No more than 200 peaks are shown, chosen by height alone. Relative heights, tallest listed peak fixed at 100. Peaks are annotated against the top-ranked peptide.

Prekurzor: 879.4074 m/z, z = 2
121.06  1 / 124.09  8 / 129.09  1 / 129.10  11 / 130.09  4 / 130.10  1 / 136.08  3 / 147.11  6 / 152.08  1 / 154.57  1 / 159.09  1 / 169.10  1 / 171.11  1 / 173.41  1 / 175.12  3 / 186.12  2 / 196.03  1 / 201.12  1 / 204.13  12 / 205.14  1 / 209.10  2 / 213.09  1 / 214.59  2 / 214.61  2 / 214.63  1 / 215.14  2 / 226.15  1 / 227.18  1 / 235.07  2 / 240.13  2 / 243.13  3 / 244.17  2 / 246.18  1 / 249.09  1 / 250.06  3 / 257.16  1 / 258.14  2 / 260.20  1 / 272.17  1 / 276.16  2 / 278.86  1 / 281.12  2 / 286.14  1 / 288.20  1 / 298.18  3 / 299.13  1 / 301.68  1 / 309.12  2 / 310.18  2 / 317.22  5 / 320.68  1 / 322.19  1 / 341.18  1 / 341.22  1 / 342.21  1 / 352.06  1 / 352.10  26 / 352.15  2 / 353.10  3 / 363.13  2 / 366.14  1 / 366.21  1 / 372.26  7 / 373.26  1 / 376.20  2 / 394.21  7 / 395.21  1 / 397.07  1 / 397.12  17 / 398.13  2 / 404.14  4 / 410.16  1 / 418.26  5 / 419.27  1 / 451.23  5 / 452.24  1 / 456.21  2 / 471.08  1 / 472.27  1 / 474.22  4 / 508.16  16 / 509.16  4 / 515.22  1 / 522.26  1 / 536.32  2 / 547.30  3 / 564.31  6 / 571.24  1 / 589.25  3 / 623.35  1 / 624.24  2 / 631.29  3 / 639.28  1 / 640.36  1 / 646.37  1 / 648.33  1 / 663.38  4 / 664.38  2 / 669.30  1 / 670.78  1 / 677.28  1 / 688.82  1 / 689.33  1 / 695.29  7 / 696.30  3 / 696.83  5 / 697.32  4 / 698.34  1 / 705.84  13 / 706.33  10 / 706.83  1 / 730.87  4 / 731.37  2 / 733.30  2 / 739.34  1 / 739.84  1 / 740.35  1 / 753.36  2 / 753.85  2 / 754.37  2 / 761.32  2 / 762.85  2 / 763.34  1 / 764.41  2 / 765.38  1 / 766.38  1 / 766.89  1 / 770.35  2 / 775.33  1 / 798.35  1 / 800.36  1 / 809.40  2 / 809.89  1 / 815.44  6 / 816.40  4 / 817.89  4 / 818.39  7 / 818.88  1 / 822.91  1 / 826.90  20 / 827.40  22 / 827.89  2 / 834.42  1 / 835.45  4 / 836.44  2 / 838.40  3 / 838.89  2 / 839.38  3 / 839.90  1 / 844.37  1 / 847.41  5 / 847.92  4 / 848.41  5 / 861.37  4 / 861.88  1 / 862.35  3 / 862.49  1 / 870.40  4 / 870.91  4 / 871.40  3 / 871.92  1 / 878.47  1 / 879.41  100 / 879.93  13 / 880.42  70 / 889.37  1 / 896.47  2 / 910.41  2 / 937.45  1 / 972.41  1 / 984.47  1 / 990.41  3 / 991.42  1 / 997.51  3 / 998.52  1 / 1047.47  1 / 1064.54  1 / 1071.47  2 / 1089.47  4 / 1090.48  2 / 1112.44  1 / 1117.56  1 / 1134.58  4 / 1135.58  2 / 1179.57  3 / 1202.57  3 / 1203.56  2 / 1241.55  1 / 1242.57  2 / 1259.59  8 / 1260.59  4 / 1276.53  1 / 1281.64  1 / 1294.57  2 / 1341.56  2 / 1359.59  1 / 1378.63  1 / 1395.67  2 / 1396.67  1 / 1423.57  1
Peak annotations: [(147.11, "y1"), (204.13, "y2"), (317.22, "y3"), (418.26, "y4"), (547.30, "y5"), (646.37, "y6"), (896.47, "y8"), (997.51, "y9"), (1134.58, "y10"), (1281.64, "y11"), (1395.67, "y12"), (698.34, "y12 2+"), (235.07, "b2"), (363.13, "b3"), (624.24, "b5"), (862.35, "b7"), (1112.44, "b9"), (670.78, "b11 2+"), (129.10, "y1-H2O"), (130.09, "y1-NH3"), (186.12, "y2-H2O"), (689.33, "y12-H2O 2+"), (753.36, "y13-H2O 2+"), (299.13, "b3-CH4SO"), (798.35, "b7-CH4SO"), (847.41, "p-CH4SO 2+"), (870.40, "p-H2O 2+"), (879.41, "p 2+"), (136.08, "imm(Y)"), (130.10, "y1-H2O iso1"), (205.14, "y2 iso1"), (419.27, "y4 iso1"), (847.92, "p-CH4SO 2+ iso1"), (848.41, "p-CH4SO 2+ iso2"), (870.91, "p-H2O 2+ iso1"), (998.52, "y9 iso1"), (1135.58, "y10 iso1"), (1396.67, "y12 iso1")]
Peptide call: M[+15.9949]SQNFHTSYVETLGK
Confidence: 0.90
Calculated mass: 1756.8090 Da
Matched intensity: 29%
Backbone bonds with an ion: 12 of 14
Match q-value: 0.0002

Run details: Species of origin: Mus musculus. BMDMs primed with LPS (500 ng/mL, 4 h) then ATP (5 mM, 20 min); lysates immunoprecipitated with anti-ASC antibody; LC-MS/MS on Q Exactive HF. Conditions of this sample: material: bone marrow-derived macrophages; genotype: wild type; treatment: LPS plus ATP; dose: LPS 500 ng/mL, ATP 5 mM; extract: anti-ASC immunoprecipitation. Protease used: trypsin. Tandem mass spectra were obtained on Q Exactive HF by means of HCD fragmentation.